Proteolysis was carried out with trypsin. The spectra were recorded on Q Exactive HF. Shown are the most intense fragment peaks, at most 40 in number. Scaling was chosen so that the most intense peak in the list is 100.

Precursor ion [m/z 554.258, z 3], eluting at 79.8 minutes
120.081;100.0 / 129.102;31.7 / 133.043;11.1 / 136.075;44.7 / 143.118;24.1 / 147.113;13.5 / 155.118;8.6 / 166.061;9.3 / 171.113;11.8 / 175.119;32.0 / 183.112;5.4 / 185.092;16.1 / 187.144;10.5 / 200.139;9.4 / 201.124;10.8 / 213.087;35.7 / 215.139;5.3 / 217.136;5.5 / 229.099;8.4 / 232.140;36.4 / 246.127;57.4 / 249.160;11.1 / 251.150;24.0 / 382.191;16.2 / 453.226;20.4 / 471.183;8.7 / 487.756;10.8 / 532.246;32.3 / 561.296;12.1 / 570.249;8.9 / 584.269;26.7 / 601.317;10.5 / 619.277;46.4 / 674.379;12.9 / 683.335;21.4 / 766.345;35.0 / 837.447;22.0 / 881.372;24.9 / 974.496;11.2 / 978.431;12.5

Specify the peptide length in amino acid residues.
Residues: 15.

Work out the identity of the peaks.
- immonium F, 120.081
- y(1), 175.119
- internal-PD-CO, 185.092
- internal-PD, 213.087
- b(2), 251.150
- b(3), 382.191
- b(4), 453.226
- internal-HMAM, 471.183
- y(5), 532.246
- b(5), 584.269
- y(6), 619.277
- b(6), 683.335
- y(7), 766.345
- y(8), 881.372
- y(9), 978.431

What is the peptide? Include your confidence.
IHMAMVPDFSGNGER, probability 0.99

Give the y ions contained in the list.
y1, y5, y6, y7, y8 and y9.